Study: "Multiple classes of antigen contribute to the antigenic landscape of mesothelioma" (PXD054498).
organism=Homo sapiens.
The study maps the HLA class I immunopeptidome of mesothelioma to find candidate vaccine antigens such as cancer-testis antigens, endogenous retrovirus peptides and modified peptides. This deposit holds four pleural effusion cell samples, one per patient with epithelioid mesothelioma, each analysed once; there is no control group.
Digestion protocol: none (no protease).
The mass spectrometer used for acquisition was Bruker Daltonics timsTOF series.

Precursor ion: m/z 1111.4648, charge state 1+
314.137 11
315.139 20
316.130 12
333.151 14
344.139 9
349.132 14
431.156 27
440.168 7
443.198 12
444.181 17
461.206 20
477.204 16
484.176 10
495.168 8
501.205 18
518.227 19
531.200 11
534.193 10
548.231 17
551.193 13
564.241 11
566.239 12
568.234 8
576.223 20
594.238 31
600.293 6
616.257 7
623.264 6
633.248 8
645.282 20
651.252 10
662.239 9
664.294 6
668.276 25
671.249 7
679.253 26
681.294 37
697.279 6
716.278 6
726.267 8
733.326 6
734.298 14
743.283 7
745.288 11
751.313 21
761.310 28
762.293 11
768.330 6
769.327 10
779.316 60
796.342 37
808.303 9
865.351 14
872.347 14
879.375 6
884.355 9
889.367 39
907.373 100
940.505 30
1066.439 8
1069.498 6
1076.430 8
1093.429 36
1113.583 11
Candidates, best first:
1. VEDSYGQQW (confidence 99%)
Mass error: -3.9 ppm; Explained intensity: 56%; Backbone bonds with an ion: 6 of 8; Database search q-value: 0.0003; Species: Homo sapiens; Order not fixed by the main ion series: V1-D3
Annotated peaks: 314.137 -> internal GQQ | 315.139 -> y2-H2O | 333.151 -> y2 | 344.139 -> b3 | 443.198 -> y3-H2O | 461.206 -> y3 | 477.204 -> internal YGQQ | 495.168 -> internal EDSY | 501.205 -> y4-NH3 | 518.227 -> y4 | 566.239 -> a5 | 576.223 -> b5-H2O | 594.238 -> b5 | 623.264 -> a6 | 633.248 -> b6-H2O | 651.252 -> b6 | 681.294 -> y5 | 751.313 -> y6-NH3 | 761.310 -> b7-H2O | 762.293 -> b7-NH3 | 768.330 -> y6 | 779.316 -> b7 | 865.351 -> y7-H2O | 879.375 -> a8 | 889.367 -> b8-H2O | 907.373 -> b8 | 1093.429 -> p-H2O